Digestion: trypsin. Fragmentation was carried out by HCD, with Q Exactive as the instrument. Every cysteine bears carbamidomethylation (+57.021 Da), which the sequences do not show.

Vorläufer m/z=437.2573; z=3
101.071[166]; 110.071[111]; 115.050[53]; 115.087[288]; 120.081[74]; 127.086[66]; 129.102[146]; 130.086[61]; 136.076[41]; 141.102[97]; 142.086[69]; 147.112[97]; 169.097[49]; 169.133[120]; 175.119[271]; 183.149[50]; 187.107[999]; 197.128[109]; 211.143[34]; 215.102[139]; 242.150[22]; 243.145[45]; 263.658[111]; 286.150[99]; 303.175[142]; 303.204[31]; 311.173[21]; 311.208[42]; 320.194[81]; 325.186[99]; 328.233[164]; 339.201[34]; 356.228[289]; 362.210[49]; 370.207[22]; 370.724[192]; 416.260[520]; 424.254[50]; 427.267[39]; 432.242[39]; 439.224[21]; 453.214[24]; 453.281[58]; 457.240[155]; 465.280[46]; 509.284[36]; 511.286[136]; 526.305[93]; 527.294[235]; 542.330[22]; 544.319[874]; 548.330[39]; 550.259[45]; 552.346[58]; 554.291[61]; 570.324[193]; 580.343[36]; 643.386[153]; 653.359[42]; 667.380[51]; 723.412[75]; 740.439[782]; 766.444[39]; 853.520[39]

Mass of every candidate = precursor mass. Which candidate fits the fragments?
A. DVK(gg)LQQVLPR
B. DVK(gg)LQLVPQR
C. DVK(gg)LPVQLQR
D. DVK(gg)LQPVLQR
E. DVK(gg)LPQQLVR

C - DVK(gg)LPVQLQR.

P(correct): 99%
Assignments:
101.071 immonium Q
169.133 int PV-28
175.119 y_1
183.149 int LP-28
187.107 a_2
197.128 int PV
211.143 int LP
215.102 b_2
242.150 int QL
286.150 y_2-17
303.175 y_2
325.186 b_5-18^2
328.233 int K(gg)L-28
356.228 int K(gg)L
362.210 y_6-17^2
370.207 int QLQ
370.724 y_6^2
416.260 y_3
427.267 y_7^2
439.224 b_3-18
453.281 int K(gg)LP
457.240 b_3
526.305 y_4-18
527.294 y_4-17
542.330 a_4
544.319 y_4
548.330 y_8^2
552.346 int VK(gg)LP
570.324 b_4
643.386 y_5
667.380 b_5
723.412 y_6-17
740.439 y_6
766.444 b_6
853.520 y_7